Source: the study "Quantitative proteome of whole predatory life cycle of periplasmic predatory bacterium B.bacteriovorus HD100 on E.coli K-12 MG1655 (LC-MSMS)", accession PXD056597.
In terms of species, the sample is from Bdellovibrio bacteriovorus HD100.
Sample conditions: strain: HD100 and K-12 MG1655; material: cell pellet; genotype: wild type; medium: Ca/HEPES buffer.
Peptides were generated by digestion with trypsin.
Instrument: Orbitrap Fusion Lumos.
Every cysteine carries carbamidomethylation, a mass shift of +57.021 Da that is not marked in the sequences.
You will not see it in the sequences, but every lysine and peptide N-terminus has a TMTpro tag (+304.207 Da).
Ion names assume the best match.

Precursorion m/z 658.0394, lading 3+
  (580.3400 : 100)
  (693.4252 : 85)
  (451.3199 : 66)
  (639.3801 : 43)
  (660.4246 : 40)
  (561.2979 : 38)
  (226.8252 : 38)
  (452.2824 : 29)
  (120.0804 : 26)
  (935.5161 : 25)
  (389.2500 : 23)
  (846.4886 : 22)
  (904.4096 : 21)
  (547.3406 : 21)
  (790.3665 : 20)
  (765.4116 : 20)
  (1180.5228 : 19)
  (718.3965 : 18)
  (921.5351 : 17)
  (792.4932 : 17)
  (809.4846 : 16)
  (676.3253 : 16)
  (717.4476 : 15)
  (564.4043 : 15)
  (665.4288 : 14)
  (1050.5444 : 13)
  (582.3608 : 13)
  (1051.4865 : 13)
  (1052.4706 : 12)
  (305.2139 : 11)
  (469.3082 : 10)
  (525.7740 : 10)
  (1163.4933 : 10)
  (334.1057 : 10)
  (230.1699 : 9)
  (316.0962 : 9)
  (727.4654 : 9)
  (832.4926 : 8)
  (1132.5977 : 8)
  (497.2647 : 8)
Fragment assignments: 305.21 -> intact tag; 316.10 -> internal GEM(+15.99)-H2O; 334.11 -> internal GEM(+15.99); 451.32 -> y1; 547.34 -> b2; 582.36 -> y2; 639.38 -> y3; 660.42 -> b3; 717.45 -> b4; 809.48 -> y5; 846.49 -> b5; 1050.54 -> b7
Interpretation: EILGEM(+15.99)GLGLGMK - near certain
Monoisotopic mass: 1971.1030 Da; Mass error: -3.4 ppm; Cleavages seen: 9 of 12; Protein's organism: Bdellovibrio bacteriovorus; Residues the ladder does not order: E1-I2, M6-G7, G9-L10
Probable second peptide in the scan: FQLVEFNNDGDTLR/3 at m/z 658.01, with 389.25 -> y3; 561.30 -> y5; 580.34 -> b2; 676.33 -> y6; 693.43 -> b3; 790.37 -> y7; 792.49 -> b4; 904.41 -> y8; 921.54 -> b5; 1051.49 -> y9; 1180.52 -> y10